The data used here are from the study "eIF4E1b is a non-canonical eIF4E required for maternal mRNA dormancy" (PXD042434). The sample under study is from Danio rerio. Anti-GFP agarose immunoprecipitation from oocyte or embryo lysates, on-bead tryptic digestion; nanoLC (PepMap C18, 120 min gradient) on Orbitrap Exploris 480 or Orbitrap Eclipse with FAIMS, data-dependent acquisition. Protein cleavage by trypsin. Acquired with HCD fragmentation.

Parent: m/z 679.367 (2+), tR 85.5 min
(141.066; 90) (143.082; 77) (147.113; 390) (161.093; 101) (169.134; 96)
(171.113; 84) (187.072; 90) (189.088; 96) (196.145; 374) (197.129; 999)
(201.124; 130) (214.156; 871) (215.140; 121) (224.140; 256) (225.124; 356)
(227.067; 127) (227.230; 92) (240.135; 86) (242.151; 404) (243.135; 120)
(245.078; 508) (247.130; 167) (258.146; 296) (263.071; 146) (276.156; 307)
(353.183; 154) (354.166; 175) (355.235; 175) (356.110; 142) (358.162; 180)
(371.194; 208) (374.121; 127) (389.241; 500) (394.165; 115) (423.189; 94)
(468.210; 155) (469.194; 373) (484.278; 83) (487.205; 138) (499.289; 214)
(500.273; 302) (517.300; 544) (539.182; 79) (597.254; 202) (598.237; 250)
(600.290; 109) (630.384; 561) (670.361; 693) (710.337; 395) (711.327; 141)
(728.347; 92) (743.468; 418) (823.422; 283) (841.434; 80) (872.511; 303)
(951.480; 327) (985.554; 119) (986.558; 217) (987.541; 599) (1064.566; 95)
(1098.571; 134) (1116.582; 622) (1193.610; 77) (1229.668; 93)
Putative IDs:
1) QLEDELIQLEK (almost certain)
Mods: none; Theoretical neutral mass: 1356.7137 Da; Bond coverage: 10 of 10; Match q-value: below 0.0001; Protein: Tropomyosin alpha-1 chain isoform X18 (tpm1, A0AB32TJD6); Protein positions: 38-48; Organism: Danio rerio
Peaks accounted for:
(141.066; 90) [none] (143.082; 77) [none] (147.113; 390) [y1] (161.093; 101) [none] (169.134; 96) [none]
(171.113; 84) [none] (187.072; 90) [none] (189.088; 96) [none] (196.145; 374) [none] (197.129; 999) [none]
(201.124; 130) [none] (214.156; 871) [a2] (215.140; 121) [int(LE-CO)] (224.140; 256) [b2-H2O] (225.124; 356) [b2-NH3]
(227.067; 127) [int(ED-H2O)] (227.230; 92) [none] (240.135; 86) [none] (242.151; 404) [b2] (243.135; 120) [int(LE)]
(245.078; 508) [int(ED)] (247.130; 167) [none] (258.146; 296) [y2-H2O] (263.071; 146) [none] (276.156; 307) [y2]
(353.183; 154) [b3-H2O] (354.166; 175) [b3-NH3] (355.235; 175) [int(LIQ)] (356.110; 142) [int(EDE-H2O)] (358.162; 180) [int(LED)]
(371.194; 208) [b3] (374.121; 127) [int(EDE)] (389.241; 500) [y3] (394.165; 115) [none] (423.189; 94) [none]
(468.210; 155) [b4-H2O] (469.194; 373) [b4-NH3] (484.278; 83) [int(ELIQ)] (487.205; 138) [int(LEDE)] (499.289; 214) [y4-H2O]
(500.273; 302) [y4-NH3] (517.300; 544) [y4] (539.182; 79) [none] (597.254; 202) [b5-H2O] (598.237; 250) [b5-NH3]
(600.290; 109) [none] (630.384; 561) [y5] (670.361; 693) [p-H2O²⁺] (710.337; 395) [b6-H2O] (711.327; 141) [b6-NH3]
(728.347; 92) [b6] (743.468; 418) [y6] (823.422; 283) [b7-H2O] (841.434; 80) [b7] (872.511; 303) [y7]
(951.480; 327) [b8-H2O] (985.554; 119) [none] (986.558; 217) [none] (987.541; 599) [y8] (1064.566; 95) [b9-H2O]
(1098.571; 134) [y9-H2O] (1116.582; 622) [y9] (1193.610; 77) [b10-H2O] (1229.668; 93) [y10]